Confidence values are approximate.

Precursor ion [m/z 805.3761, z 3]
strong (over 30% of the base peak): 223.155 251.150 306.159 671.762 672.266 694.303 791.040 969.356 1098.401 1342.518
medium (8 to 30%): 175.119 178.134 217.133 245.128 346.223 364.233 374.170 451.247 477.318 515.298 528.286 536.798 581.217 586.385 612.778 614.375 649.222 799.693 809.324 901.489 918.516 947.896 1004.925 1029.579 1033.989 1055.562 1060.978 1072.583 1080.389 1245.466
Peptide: HILIHTGEK[Carbamyl]PFEC[Carbamidomethyl]DIC[Carbamidomethyl]DMR - 99%
PTMs: carbamylation on K9, carbamidomethylation on C13 and carbamidomethylation on C16; Calculated monoisotopic mass: 2413.0977 Da; Precursor mass error: +3.6 ppm; Protein match: Zinc finger protein 740 (ZNF740, Q8NDX6); Observed mass: 2413.106 Da
Explained peaks:
mz,ion
175.12,y1
306.16,y2
581.22,y4
694.30,y5
809.32,y6
969.36,y7
1098.40,y8
1245.47,y9
1342.52,y10
671.76,y10^2+
251.15,b2
364.23,b3
477.32,b4
614.38,b5
901.49,b8
451.25,b8^2+
1072.58,b9
536.80,b9^2+
1080.39,y8-18
346.22,b3-18
1055.56,b9-17
528.29,b9-17^2+
223.16,a2
586.39,a5
799.69,precursor-17^3+
217.13,int PF-28
245.13,int PF
374.17,int PFE
672.27,y10^2+ M+1

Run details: Sample source (organism): Homo sapiens. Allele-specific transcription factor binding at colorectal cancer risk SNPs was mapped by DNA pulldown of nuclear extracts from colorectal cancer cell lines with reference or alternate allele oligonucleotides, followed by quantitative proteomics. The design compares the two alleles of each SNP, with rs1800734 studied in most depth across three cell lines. Sample details: strain: LoVo. Enzyme used for proteolysis: trypsin. Ions fragmented via HCD.